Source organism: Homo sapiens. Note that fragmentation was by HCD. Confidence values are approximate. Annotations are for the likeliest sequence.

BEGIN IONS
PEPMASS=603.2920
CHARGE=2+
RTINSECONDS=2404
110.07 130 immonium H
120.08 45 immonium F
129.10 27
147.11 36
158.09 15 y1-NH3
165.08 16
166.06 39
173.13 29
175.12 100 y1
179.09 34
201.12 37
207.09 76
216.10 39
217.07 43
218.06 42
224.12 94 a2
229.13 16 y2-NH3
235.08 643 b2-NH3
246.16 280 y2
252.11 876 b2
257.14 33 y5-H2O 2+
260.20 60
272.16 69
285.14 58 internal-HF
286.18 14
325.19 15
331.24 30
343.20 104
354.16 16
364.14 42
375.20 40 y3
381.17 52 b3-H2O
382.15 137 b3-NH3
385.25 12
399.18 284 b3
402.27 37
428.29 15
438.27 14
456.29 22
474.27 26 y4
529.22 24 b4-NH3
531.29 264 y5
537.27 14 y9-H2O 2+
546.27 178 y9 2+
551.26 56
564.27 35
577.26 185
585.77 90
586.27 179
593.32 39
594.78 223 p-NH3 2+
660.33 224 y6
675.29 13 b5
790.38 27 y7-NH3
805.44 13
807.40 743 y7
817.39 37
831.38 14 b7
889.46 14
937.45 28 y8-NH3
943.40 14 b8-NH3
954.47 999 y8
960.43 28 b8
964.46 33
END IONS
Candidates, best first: {"NHFFEGVEAR": 0.99}
Chemical formula: C54H76N16O16
Calculated monoisotopic mass: 1204.5625 Da
Precursor mass error: +5.7 ppm
Explained intensity: 78%
Source protein: Exocyst complex component 1 (EXOC1, Q9NV70)
Protein positions: 779-788